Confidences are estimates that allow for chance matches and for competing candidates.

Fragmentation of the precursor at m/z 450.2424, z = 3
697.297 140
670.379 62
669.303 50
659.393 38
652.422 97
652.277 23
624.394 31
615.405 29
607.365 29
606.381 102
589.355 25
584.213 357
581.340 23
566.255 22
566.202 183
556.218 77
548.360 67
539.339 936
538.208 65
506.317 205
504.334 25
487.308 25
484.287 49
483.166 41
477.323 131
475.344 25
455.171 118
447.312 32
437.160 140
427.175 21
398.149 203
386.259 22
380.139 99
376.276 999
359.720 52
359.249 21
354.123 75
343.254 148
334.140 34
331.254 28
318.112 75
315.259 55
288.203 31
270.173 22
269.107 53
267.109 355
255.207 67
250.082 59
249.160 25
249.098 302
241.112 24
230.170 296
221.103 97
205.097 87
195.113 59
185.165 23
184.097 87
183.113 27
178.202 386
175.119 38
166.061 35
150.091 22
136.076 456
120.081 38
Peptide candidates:
1. EHMGEILYK[TMT6plex] | 0.99
Theoretical neutral mass: 1347.7060 Da
Mass error: -0.4 ppm
Explained intensity: 66%
Cleavages seen: 7 of 8
Taxon: Mus musculus
Measured neutral mass: 1347.705 Da
Fragment annotation: 136.076 = immonium Y | 230.170 = whole tag | 241.112 = int HM-CO | 249.098 = b2-H2O | 267.109 = b2 | 269.107 = int HM | 270.173 = y2²⁺ | 318.112 = int MGE | 359.249 = y1-NH3 | 376.276 = y1 | 380.139 = b3-H2O | 398.149 = b3 | 427.175 = a4 | 437.160 = b4-H2O | 455.171 = b4 | 539.339 = y2 | 556.218 = a5 | 566.202 = b5-H2O | 584.213 = b5 | 652.422 = y3 | 669.303 = a6 | 697.297 = b6

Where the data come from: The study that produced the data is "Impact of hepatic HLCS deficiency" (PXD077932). The sample comes from Mus musculus. The sample: run type: fraction series; material: liver; genotype: Hlcs floxed; time: 24 h fasted; tmt mix: eGFP-injected control and iCre-injected Hlcs liver knockout; fraction: 20. Peptides were generated by digestion with trypsin. Instrument and fragmentation method: Orbitrap Fusion Lumos, HCD.